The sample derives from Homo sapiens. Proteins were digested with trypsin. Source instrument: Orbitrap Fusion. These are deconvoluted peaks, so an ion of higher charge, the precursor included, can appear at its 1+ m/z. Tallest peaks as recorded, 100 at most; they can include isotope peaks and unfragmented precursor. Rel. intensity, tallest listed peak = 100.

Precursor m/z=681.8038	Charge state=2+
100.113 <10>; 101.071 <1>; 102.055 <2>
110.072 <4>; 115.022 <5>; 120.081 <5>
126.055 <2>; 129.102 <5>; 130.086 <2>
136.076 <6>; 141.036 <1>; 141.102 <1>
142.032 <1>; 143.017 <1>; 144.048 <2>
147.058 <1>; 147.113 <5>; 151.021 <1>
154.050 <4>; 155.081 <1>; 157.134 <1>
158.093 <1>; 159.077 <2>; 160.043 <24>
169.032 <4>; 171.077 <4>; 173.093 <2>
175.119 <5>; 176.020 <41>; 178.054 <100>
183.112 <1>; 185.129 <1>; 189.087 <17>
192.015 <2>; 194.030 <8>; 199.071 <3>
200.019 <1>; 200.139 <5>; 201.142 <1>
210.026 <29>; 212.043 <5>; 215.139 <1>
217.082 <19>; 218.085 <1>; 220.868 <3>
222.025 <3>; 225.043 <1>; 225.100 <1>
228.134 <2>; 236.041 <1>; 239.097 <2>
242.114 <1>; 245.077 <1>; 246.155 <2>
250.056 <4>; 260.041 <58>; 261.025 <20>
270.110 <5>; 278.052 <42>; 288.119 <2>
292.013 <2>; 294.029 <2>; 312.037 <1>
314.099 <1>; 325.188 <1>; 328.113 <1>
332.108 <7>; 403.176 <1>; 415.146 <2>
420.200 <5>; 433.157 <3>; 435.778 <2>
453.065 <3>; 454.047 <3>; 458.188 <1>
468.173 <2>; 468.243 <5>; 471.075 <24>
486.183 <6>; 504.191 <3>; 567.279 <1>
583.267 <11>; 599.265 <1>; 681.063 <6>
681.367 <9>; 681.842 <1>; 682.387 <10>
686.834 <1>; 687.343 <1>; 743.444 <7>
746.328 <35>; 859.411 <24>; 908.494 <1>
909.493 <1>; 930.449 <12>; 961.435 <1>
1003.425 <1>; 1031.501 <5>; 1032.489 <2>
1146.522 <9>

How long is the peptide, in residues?
11 residues long.

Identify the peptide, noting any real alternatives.
SEDTALYYC(pam)AR (prob. 0.90)

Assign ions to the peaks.
102.055 -> imm. E; 136.076 -> imm. Y; 158.093 -> y1-NH3+; 175.119 -> y1+; 189.087 -> a2+; 199.071 -> b2-H2O+; 217.082 -> b2+; 218.085 -> b2+ M+1; 246.155 -> y2+; 270.110 -> internal DTA-H2O; 288.119 -> internal DTA; 314.099 -> b3-H2O+; 332.108 -> b3+; 403.176 -> y3-NH3+; 415.146 -> b4-H2O+; 420.200 -> y3+; 433.157 -> b4+; 486.183 -> b5-H2O+; 504.191 -> b5+; 583.267 -> y4+; 599.265 -> b6-H2O+; 746.328 -> y5+; 859.411 -> y6+; 930.449 -> y7+; 1031.501 -> y8+; 1146.522 -> y9+

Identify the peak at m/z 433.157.
At m/z 433.157 the ion is b4+, which denotes the first 4 residues (SEDT), charge 1+.

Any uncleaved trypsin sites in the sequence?
Missed sites: 0.

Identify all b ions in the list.
b2, b3, b4 and b5.